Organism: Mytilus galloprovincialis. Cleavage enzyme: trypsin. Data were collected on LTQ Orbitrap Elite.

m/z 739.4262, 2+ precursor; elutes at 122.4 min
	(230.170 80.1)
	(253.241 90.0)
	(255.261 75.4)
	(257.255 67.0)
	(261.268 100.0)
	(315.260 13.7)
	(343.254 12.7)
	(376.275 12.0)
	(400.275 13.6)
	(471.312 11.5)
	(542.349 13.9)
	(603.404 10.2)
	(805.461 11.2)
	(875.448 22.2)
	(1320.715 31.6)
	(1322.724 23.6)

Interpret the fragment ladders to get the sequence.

The 2+ precursor at m/z 739.4262 corresponds to a neutral mass of 1476.838 Da.

y ladder (C-terminus first), start = water + proton (19.018):
y1 376.275: +357.257 = K(+229.16)
y3 603.404: +227.129 = tentatively A + R, or L/I + N, or Q + V, order unknown
y5 805.461: +202.057 = tentatively D + S, order unknown
Whole peptide (MH+) minus the last y ion: 672.38 = a stretch that the mass alone does not identify

Take a proton (1.007) as the start and read the b series from the N-terminus:
b1 343.254: +342.247 = L/I with the terminal +229.16
b2 400.275: +57.021 = G
b3 471.312: +71.037 = A
b4 542.349: +71.037 = A
b ion 875.448: +333.099 = tentatively M(+15.99) + W, order unknown
Taking water and the last b ion from MH+ leaves 584.39 = a stretch that the mass alone does not identify

Between the cleavages of b 542.349 and y 805.461, by the precursor mass: 131.04 = M

These steps get as far as (+229.16)-LGAAM[202.057 Da][227.129 Da]K(+229.16), leaving the gaps open. L stands for leucine or isoleucine, which have the same mass.

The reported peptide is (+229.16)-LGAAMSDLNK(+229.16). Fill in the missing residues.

SD accounts for the 202.057 gap (calc. 202.059).
LN accounts for the 227.129 gap (calc. 227.127).
Whole peptide: calculated 1476.838 Da, measured 1476.838.

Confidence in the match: confident, 99%
Labelled peaks: 230.170 (intact tag), 315.260 (a1), 343.254 (b1), 376.275 (y1), 400.275 (b2), 471.312 (b3), 542.349 (b4), 603.404 (y3), 805.461 (y5), 875.448 (b7)